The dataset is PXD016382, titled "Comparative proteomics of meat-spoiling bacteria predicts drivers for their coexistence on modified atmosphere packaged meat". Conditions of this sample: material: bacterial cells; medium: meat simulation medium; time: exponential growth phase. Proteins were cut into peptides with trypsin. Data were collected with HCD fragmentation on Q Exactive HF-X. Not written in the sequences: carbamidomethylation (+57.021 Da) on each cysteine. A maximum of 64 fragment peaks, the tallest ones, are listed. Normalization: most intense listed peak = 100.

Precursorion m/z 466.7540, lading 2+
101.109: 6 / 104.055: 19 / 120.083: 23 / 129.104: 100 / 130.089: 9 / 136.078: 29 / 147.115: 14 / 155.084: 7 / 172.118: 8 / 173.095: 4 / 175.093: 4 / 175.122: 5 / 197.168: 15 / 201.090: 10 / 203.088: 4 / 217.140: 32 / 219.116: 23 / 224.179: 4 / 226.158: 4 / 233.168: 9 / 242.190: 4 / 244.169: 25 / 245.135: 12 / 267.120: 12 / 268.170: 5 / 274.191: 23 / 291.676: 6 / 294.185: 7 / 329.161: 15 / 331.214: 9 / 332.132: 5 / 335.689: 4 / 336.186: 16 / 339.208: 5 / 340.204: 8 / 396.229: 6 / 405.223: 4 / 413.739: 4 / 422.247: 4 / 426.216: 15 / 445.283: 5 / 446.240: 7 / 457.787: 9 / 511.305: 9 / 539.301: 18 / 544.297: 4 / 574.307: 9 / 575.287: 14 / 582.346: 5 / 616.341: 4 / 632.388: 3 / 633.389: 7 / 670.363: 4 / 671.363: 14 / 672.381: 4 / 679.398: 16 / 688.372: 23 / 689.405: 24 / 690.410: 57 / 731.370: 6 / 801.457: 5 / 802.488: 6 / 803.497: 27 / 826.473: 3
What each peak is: 104.055 imm. M; 175.122 y1; 217.140 a2; 245.135 b2; 274.191 y2; 446.240 y4; 575.287 y5; 670.363 y6-18; 688.372 y6; 801.457 y7
Leading candidate: MLIEGDVR (very strong)
Modifications: none | Mass error: +14.7 ppm | Share of listed intensity explained: 18% | Source protein: Putative pre-16S rRNA nuclease (rsmF, A0A1D2KAB7) | Residues: 106-113 | Measured neutral mass: 931.493 Da | Order not shown by the fragments: G5-D6
Likely interfering peptide: KIGPLQFK (2+), giving 147.115 y1; 242.190 b2; 294.185 y2; 422.247 y3; 632.388 y5; 689.405 y6; 802.488 y7